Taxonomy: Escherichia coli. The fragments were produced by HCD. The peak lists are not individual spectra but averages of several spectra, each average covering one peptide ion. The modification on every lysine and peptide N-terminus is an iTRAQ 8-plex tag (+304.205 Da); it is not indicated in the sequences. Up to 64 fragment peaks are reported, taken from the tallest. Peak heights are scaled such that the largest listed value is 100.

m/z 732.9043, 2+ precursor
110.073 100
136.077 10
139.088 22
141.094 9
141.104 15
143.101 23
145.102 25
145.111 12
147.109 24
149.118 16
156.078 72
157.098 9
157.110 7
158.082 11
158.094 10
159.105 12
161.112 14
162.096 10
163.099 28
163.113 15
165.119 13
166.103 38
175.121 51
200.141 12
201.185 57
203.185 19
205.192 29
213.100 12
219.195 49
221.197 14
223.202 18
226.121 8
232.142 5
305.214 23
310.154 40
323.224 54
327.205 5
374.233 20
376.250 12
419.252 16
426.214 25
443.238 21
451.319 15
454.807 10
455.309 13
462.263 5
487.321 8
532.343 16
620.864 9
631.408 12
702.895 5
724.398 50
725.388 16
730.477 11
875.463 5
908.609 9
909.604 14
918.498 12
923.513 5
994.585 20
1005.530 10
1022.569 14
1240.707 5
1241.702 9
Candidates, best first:
#1 REWFVPGNR (confident, 99%)
Modified residues: only the fixed ones
Theoretical neutral mass: 1463.7940 Da
Share of listed intensity explained: 19%
Bonds covered: 4 of 8
Source protein: Methionyl-tRNA formyltransferase (fmt, P23882)
Residues: 305-313
Protein's organism: Escherichia coli
Order not shown by the fragments: R1-E2, W3-F4, P6-N8
Annotated peaks: 157.110 y1-H2O+, 158.094 y1-NH3+, 175.121 y1+, 305.214 tag ion, 426.214 y4-NH3+, 443.238 y4+, 462.263 b4++, 724.398 p-NH3++, 875.463 y7+, 923.513 b4+, 994.585 a5+, 1022.569 b5+